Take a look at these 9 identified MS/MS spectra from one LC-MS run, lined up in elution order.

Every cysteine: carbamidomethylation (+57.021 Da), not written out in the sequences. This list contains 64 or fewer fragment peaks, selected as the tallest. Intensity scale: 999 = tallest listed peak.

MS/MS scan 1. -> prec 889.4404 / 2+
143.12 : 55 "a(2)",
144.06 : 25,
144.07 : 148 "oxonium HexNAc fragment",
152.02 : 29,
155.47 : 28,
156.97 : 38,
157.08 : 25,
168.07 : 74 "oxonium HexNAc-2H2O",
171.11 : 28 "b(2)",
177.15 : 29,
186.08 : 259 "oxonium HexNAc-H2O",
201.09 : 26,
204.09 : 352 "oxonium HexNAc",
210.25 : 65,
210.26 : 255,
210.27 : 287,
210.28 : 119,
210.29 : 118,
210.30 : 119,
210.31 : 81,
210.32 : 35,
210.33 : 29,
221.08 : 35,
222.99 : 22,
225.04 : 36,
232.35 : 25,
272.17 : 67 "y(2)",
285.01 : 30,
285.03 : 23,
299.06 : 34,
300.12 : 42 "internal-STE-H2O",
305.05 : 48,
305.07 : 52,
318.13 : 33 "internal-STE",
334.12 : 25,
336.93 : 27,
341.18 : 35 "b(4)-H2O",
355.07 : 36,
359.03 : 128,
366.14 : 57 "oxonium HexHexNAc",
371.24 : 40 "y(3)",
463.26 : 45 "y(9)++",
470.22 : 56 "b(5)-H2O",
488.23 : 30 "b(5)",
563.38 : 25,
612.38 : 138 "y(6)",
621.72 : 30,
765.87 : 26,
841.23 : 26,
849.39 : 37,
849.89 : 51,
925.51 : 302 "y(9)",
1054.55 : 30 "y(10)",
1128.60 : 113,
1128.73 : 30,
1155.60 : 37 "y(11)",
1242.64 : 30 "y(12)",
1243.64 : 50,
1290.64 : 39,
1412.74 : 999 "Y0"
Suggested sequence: AVSTEPTDAAVVPR with O-linked sugar of composition HexNAc1Hex1 (+365.132 Da) (unlocalised), probability 90%

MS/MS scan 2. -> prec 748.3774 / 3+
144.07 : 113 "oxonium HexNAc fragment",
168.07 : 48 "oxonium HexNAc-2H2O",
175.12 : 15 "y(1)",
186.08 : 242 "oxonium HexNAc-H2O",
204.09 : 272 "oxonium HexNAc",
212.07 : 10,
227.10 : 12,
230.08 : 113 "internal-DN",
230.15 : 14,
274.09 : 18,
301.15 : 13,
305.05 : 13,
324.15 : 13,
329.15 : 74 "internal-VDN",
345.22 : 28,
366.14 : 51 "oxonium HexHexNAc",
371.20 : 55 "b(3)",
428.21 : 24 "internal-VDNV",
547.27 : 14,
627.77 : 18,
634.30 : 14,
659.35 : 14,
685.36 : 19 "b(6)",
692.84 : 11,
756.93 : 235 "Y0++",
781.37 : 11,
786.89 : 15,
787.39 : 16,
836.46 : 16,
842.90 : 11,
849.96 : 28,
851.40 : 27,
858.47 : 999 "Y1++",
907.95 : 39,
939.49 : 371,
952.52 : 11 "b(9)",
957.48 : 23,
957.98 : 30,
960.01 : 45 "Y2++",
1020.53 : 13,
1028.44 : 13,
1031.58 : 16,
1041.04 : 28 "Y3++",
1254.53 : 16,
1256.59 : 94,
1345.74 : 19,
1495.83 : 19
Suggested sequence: RVDN[Glycan:HexNAc2Hex2]VTPGITLATR, probability 90%
Chemical formula: C92H159N23O41

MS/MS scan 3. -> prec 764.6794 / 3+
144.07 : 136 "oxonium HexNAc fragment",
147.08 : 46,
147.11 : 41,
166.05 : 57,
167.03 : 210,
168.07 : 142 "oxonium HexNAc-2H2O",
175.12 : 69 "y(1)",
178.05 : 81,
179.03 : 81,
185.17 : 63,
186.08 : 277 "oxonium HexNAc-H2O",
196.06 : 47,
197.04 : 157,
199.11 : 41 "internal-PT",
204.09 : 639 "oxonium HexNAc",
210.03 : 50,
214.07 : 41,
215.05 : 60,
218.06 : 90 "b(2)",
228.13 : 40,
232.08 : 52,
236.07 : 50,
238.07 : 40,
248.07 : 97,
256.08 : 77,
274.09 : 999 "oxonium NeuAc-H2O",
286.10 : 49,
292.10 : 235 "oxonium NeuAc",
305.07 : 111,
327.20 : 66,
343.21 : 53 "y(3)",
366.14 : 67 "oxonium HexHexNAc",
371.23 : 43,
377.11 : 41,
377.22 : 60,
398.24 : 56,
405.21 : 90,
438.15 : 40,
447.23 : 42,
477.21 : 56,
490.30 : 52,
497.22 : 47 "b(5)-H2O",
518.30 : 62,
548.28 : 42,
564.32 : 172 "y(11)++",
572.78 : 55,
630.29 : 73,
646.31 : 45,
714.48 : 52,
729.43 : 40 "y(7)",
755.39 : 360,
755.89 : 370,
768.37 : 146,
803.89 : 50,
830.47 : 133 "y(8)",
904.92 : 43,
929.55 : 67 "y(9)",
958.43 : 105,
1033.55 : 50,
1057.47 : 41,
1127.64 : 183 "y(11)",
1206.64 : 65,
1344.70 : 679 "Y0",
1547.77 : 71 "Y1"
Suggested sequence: GCPTVTTTALAPR, carrying O-linked sugar of composition HexNAc1Hex1NeuAc2 (+947.323 Da) at an undetermined site, probability 90%

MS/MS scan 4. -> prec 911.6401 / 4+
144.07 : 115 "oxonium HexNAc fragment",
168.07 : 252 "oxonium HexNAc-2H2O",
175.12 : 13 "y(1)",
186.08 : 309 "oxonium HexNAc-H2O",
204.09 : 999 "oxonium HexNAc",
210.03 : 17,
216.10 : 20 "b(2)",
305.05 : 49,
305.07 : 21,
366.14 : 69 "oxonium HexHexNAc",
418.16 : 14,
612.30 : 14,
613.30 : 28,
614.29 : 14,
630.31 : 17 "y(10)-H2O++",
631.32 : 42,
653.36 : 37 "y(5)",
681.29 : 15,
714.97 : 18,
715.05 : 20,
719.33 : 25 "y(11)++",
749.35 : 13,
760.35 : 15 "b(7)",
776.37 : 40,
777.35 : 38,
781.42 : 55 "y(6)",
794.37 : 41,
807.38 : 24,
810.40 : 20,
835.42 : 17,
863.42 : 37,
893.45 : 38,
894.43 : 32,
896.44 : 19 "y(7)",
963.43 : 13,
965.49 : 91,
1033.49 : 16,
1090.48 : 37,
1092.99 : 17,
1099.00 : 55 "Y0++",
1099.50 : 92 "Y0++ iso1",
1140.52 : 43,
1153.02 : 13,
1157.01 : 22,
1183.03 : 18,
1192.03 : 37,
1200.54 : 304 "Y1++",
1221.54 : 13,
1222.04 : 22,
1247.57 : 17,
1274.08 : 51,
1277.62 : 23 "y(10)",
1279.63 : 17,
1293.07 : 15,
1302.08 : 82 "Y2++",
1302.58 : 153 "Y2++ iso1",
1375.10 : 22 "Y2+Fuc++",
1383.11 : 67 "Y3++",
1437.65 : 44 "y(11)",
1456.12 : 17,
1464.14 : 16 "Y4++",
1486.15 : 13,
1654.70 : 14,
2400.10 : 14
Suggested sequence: SQTNLTDCPFHDQPHLMR, glycosylated (about 1445 Da of glycan, composition uncertain), taking the precursor as the M+2 isotope peak, probability 90%

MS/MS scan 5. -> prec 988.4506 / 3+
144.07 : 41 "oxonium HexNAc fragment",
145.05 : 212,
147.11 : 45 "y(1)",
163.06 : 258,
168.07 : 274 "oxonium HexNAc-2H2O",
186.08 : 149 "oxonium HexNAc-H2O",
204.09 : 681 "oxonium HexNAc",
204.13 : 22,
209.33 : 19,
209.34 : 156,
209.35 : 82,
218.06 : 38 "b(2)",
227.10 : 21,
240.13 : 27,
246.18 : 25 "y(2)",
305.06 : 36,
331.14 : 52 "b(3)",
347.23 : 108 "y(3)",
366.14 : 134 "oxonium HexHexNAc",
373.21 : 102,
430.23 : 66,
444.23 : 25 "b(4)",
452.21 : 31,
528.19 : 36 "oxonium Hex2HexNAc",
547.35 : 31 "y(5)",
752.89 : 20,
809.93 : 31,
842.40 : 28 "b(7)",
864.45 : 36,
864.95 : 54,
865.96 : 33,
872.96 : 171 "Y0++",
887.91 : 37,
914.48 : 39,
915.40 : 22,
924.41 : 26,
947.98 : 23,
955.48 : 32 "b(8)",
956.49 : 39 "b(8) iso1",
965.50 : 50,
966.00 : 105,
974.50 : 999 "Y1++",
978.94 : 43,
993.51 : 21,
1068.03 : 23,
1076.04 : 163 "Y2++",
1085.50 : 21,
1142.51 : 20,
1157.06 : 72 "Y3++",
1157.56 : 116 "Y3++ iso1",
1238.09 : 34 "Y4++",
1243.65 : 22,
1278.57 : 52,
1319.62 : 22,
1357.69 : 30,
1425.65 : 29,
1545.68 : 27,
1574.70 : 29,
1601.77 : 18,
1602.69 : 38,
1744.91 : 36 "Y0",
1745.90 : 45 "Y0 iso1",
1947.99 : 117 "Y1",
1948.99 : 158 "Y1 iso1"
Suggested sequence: GCLLFNHLN[Glycan:HexNAc2Hex5]ETVTVK isolated at M+2, probability 90%
Chemical formula: C123H201N23O58S

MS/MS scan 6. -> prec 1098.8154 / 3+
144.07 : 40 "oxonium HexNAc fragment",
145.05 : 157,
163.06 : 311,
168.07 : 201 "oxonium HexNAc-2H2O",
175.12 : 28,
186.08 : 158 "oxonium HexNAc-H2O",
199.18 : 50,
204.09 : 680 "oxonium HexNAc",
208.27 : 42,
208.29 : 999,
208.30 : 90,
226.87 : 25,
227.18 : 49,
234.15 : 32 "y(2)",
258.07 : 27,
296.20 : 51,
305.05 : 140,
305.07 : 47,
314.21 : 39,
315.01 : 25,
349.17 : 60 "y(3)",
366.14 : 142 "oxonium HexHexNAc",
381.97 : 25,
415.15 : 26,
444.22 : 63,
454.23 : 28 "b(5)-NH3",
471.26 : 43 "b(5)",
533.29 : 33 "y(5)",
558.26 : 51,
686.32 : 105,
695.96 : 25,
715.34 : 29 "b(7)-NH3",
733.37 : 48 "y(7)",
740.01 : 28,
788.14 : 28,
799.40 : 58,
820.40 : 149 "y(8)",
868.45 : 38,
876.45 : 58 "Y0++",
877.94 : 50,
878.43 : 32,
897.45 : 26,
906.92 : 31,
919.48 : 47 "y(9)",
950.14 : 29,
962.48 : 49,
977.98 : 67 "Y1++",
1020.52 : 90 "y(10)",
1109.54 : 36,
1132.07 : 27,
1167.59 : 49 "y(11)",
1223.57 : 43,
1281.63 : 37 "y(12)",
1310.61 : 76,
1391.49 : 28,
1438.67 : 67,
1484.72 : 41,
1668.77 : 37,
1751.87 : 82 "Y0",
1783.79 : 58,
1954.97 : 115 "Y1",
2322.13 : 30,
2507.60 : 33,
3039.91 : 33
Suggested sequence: SLGNVN[Glycan:HexNAc2Hex7]FTVSAEALDSK isolated at M+2, probability 90%
Chemical formula: C133H218N22O73

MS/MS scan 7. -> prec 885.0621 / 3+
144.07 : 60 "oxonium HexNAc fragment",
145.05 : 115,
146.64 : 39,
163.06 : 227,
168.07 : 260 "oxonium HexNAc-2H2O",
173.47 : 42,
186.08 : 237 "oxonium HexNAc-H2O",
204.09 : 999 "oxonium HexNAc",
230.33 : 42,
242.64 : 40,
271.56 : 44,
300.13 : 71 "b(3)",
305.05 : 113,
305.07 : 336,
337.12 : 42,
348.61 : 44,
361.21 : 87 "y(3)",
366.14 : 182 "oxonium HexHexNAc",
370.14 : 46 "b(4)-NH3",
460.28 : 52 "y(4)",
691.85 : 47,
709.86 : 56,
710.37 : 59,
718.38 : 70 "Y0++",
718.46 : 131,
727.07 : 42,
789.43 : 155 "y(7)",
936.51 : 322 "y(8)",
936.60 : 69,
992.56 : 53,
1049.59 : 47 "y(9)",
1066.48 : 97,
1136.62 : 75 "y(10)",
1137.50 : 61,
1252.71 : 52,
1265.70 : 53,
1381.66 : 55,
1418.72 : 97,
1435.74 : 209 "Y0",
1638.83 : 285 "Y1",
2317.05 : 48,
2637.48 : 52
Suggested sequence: GN[Glycan:HexNAc2Hex5]QSLFTDLVVDK isolated at M+1, probability 90%
Chemical formula: C109H178N18O57

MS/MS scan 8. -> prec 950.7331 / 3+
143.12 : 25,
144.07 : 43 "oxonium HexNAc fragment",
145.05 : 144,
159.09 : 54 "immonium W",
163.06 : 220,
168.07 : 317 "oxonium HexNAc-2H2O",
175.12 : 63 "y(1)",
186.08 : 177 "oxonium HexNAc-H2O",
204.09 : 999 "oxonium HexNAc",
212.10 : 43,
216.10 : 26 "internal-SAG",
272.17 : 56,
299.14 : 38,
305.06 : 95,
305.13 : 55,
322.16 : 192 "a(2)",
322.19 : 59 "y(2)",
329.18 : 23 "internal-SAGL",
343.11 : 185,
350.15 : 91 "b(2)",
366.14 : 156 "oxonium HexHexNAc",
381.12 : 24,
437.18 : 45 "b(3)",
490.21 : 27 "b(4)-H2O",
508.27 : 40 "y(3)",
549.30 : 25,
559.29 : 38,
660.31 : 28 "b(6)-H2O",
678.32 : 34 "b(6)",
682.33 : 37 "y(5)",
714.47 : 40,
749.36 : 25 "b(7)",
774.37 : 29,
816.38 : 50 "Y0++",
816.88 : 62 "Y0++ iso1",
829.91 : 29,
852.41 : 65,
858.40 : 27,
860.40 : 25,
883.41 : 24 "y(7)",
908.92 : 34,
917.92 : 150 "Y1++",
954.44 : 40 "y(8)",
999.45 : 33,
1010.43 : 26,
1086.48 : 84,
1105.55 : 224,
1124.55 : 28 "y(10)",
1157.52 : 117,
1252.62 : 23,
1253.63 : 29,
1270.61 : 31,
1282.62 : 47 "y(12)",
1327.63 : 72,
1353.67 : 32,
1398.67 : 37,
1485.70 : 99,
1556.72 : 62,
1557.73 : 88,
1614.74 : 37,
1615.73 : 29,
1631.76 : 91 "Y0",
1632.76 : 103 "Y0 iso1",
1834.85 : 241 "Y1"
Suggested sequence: WYSAGLASN[Glycan:HexNAc2Hex5]SSWFR isolated at M+2, probability 90%
Chemical formula: C122H178N22O56

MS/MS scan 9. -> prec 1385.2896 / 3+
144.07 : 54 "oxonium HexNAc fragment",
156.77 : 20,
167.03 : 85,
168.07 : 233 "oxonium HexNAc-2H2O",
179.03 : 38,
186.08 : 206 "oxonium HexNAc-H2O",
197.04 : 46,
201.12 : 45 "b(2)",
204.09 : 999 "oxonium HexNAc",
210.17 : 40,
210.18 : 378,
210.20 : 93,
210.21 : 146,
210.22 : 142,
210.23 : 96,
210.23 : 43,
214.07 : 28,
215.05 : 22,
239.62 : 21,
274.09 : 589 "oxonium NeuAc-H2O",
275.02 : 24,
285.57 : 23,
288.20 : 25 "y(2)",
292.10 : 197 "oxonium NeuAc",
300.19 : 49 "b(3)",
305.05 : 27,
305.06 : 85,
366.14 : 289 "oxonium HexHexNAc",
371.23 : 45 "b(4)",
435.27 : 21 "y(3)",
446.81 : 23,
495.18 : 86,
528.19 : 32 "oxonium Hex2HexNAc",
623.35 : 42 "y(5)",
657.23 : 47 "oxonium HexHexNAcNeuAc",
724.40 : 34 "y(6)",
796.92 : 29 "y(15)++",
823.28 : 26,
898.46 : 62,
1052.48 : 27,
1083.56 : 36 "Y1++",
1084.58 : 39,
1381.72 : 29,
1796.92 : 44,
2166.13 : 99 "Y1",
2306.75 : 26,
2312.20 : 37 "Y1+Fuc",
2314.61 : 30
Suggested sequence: TVVAPSTEGGLN[Glycan:HexNAc4Hex4Fuc1NeuAc2]LTSTFLR isolated at M+2, probability 90%
Chemical formula: C170H279N29O89

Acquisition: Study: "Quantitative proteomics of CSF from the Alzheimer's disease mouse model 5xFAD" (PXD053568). The sample under study is from Mus musculus. The study tests how amyloid pathology in the 5xFAD Alzheimer's disease mouse model changes the cerebrospinal fluid proteome, using an improved CSF collection method. CSF from 7-month-old 5xFAD mice and wild-type littermates (n = 5 each) was analysed by label-free LC-MS/MS with both data-dependent and data-independent acquisition. Recorded for this sample: material: cerebrospinal fluid. Proteins were digested with trypsin. Recorded with HCD fragmentation (instrument: Q Exactive HF).